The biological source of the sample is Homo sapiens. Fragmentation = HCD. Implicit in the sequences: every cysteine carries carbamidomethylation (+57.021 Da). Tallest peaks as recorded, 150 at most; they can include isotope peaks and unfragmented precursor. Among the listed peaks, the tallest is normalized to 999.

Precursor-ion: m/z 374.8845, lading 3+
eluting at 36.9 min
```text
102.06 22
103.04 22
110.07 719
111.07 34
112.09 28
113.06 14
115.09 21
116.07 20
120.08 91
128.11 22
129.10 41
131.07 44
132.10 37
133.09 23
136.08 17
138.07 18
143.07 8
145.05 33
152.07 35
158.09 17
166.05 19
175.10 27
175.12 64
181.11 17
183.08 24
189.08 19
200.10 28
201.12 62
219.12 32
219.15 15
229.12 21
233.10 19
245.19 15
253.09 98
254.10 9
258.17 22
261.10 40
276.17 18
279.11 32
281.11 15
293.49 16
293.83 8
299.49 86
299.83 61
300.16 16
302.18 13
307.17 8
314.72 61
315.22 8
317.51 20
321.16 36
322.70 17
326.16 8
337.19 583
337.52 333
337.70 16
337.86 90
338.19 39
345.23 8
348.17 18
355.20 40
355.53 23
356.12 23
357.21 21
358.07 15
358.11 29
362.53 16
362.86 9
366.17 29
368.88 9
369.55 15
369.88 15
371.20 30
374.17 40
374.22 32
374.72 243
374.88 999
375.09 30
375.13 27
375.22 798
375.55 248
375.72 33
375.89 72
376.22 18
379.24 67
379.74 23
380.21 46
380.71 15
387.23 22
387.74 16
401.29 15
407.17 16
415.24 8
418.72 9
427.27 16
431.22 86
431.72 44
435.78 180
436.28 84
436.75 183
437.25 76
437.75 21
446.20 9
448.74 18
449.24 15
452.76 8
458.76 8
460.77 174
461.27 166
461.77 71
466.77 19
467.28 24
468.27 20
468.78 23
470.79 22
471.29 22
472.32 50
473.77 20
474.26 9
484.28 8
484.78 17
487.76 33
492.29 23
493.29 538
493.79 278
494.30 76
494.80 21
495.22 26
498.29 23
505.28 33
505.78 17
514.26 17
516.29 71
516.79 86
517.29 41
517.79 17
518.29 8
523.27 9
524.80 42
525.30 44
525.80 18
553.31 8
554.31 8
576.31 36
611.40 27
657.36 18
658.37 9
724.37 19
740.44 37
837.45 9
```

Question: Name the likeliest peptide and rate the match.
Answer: HDLERARLL, probability 0.99

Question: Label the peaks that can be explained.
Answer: imm(E) 102.06, imm(H) 110.07, imm(H) 13C 111.07, imm(R-NH3) 112.09, y1 132.10, internal DL-CO 201.12, internal DL 229.12, y2 245.19, b2 253.09, b2 13C 254.10, y5++ 314.72, y5++ 13C 315.22, b5++ 326.16, b3-H2O 348.17, b3 366.17, p-H2O+++ 368.88, p+++ 374.88, p+++ 13C 375.22, p+++ 13C2 375.55, p+++ 13C3 375.89, y6++ 379.24, y6++ 13C 379.74, y3 401.29, y7-NH3++ 427.27, b7-NH3++ 431.22, b7-NH3++ 13C 431.72, y7++ 435.78, y7++ 13C 436.28, y4 472.32, y8-NH3++ 484.78, b8-NH3++ 487.76, y8++ 493.29, y8++ 13C 493.79, y8++ 13C2 494.30, y8++ 13C3 494.80, b4 495.22, internal DLER 514.26, y5-NH3 611.40, y6-NH3 740.44

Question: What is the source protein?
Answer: Peregrin (BRPF1, P55201), residues 596 to 604; the same sequence is also encoded elsewhere (other genes: 2).

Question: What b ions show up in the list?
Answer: b2, b3, b4 and b5.

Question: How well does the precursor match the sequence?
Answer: The mass error is +1.0 ppm, as the calculated m/z is 374.8841.